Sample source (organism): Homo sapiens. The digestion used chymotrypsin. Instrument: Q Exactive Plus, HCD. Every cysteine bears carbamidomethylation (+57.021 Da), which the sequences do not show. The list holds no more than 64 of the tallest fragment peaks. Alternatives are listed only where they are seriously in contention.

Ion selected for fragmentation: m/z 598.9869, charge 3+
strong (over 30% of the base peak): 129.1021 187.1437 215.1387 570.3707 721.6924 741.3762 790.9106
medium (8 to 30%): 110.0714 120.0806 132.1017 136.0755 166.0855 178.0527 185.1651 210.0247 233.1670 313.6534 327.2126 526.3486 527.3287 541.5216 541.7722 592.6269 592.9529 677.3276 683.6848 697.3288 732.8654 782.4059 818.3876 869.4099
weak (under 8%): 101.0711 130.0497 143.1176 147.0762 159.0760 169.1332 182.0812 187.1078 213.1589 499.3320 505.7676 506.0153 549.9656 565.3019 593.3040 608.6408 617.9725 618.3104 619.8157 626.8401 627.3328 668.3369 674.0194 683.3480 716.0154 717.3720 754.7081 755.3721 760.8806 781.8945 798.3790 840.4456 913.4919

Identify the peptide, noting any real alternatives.
#1 TLVKDRNVATPRDYF [near certain, 99%]

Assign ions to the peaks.
120.0806: immonium F; 136.0755: immonium Y; 166.0855: y1; 185.1651: int LV-28; 187.1437: a2; 213.1589: int LV; 215.1387: b2; 541.7722: y9(2+); 565.3019: y14(3+); 593.3040: parent-17(3+); 619.8157: y10(2+); 677.3276: y11(2+); 697.3288: y5; 732.8654: y12-17(2+); 741.3762: y12(2+); 782.4059: y13-17(2+); 790.9106: y13(2+); 798.3790: y6; 869.4099: y7